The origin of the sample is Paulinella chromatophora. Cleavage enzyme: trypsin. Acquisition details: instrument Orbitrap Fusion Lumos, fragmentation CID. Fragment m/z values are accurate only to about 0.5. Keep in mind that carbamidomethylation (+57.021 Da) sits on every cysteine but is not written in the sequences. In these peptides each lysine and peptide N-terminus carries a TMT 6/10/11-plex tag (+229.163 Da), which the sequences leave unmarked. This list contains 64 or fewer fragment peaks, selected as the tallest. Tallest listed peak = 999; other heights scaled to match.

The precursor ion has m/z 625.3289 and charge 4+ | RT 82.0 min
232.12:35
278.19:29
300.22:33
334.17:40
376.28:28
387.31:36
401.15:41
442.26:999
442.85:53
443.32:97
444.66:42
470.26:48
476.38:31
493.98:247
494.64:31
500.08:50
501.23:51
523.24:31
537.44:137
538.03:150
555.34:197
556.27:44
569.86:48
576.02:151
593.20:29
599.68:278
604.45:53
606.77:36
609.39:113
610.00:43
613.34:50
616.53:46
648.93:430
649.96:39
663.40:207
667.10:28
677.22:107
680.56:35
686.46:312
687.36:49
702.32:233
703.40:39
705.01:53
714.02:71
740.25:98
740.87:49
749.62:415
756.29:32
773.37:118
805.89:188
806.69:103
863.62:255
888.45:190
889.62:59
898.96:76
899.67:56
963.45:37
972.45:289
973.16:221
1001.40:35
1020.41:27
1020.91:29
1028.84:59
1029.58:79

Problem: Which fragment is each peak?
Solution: 232.12: y2 +GR, 442.26: y4 +PI, 555.34: y5 +I, 278.19: y5²⁺, 702.32: y6 +M[Oxidation], 773.37: y7 +A, 888.45: y8 +D, 501.23: y9²⁺ +I, 606.77: b9²⁺, 749.62: b12²⁺ +ITA, 805.89: b13²⁺ +I, 863.62: b14²⁺ +D, 898.96: b15²⁺ +A, 972.45: b16²⁺ +M[Oxidation], 663.40: b10²⁺ or y13-H2O²⁺, 556.27: y5 M+1, 703.40: y6 M+1, 889.62: y8 M+1

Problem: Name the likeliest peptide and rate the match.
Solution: SVHEPM[Oxidation]QTGITAIDAM[Oxidation]IPIGR
Probability: 98%

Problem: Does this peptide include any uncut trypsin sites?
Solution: None.

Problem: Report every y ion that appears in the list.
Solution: y2, y4, y5, y6, y7, y8 and y9.

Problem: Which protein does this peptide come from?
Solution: ATP synthase subunit alpha (atpA, B1X3Y6), residues 142 to 162 (not unique: other genes encoding it, 1).

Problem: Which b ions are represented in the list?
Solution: b9, b12, b13, b14, b15 and b16.